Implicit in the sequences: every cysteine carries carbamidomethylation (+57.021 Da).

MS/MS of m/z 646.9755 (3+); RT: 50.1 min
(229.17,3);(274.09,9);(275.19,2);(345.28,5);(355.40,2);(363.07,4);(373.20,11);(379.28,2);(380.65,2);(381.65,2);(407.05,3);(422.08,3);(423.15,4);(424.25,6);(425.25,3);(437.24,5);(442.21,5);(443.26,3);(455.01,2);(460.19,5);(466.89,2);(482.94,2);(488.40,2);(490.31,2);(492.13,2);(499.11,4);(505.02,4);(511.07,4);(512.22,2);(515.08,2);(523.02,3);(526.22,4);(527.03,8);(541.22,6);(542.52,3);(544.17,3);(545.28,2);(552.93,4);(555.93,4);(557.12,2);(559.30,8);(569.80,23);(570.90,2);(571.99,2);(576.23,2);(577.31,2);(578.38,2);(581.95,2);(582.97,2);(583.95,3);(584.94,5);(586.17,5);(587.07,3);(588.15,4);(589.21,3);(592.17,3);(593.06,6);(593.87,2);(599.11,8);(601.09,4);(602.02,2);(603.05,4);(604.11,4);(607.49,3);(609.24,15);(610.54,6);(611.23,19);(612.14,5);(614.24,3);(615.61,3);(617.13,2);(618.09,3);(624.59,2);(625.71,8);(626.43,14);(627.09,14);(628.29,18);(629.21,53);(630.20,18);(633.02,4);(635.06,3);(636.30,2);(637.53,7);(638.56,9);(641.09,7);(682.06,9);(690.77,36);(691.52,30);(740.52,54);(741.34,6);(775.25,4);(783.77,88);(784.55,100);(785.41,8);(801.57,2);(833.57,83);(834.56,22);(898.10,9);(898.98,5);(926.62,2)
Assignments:
y15 2+	783.77
y16 2+	833.57
y14 2+	740.52
y13 2+	690.77
y11 2+	569.80
y12 2+	626.43
b4	373.20
y17 2+	898.10
y13-H2O 2+	682.06
b3	274.09
b6	559.30
b5	460.19
b8	801.57
Best candidate: SGEVSVELN(deam)DTDSSAATKK
Est. probability: 95%
PTMs: deamidation on N9; Intensity explained: 38%; Measured neutral mass: 1937.905 Da; Stretches of unproven order: S1-G2, N9-K19

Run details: This sample is of Borreliella burgdorferi origin. Conditions of this sample: run type: fraction series; strain: B31-5A4; material: cell lysate; medium: BSK-II medium; extract: glycerol gradient 10-40% fraction; fraction: fraction 3. Protease for the digest: trypsin. Acquisition: CID on LTQ Orbitrap Velos. Fragment m/z values are accurate only to about 0.5.